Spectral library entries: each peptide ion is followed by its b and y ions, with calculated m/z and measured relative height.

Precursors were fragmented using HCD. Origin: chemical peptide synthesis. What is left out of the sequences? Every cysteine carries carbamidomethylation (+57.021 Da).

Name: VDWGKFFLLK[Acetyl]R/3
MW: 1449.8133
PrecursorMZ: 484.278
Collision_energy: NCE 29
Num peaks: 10
215.103 34 b2
345.224 37 y2
458.309 52 y3
525.827 40 y8++
571.393 53 y4
618.866 78 y9++
676.380 100 y10++
718.461 44 y5
865.529 77 y6
1050.646 13 y8

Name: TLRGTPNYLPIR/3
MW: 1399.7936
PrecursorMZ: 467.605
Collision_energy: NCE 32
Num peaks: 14
175.119 15 y1
193.132 8 y3++
288.203 4 y2
313.685 5 b6++
370.706 5 b7++
385.256 100 y3
452.238 5 b8++
498.340 19 y4
529.309 20 b5
593.838 1 y10++
661.403 13 y5
740.405 35 b7
775.446 4 y6
903.468 17 b8

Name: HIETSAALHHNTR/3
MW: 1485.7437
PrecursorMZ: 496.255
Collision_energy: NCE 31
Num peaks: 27
175.119 10 y1
251.150 42 b2
264.138 19 y4++
276.167 8 y2
332.667 39 y5++
380.193 4 b3
389.209 7 y6++
390.210 38 y3
424.728 7 y7++
480.749 6 b9++
481.241 4 b4
503.762 10 y9++
527.268 100 y4
554.286 22 y10++
568.273 7 b5
618.808 64 y11++
639.310 12 b6
664.327 69 y5
675.350 32 y12++
710.347 38 b7
777.411 19 y6
823.431 21 b8
848.449 14 y7
919.486 7 y8
960.490 3 b9
1006.518 10 y9
1107.565 6 y10

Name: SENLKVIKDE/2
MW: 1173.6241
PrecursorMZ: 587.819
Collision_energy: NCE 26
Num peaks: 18
217.082 38 b2
263.087 64 y2
331.125 44 b3
391.182 50 y3
444.209 35 b4
456.779 6 b8++
479.782 45 y8++
504.266 27 y4
514.293 100 b9++
544.303 6 y9++
572.304 12 b5
603.335 29 y5
671.372 40 b6
731.430 48 y6
784.456 72 b7
844.514 16 y7
912.551 23 b8
958.557 34 y8

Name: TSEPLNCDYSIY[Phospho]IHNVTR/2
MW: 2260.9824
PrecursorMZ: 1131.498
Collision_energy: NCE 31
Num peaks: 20
175.119 8 y1
276.167 16 y2
318.130 4 b3
375.235 8 y3
415.182 5 b4
489.278 35 y4
528.266 5 b5
626.337 62 y5
739.421 31 y6
802.340 6 b7
810.847 6 y12++
867.869 16 y13++
924.411 16 y14++
972.937 100 y15++
982.451 61 y7
1095.535 22 y8
1182.567 62 y9
1345.630 33 y10
1460.657 18 y11
1620.688 14 y12

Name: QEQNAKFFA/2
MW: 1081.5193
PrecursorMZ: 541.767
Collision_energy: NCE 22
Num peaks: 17
237.123 93 y2
258.108 43 b2
384.192 25 y3
386.167 11 b3
413.216 18 y7++
423.709 23 b7++
477.738 3 y8++
497.243 100 b8++
512.287 64 y4
571.247 18 b5
583.324 36 y5
697.367 56 y6
699.342 15 b6
825.425 49 y7
846.410 41 b7
954.468 10 y8
993.479 3 b8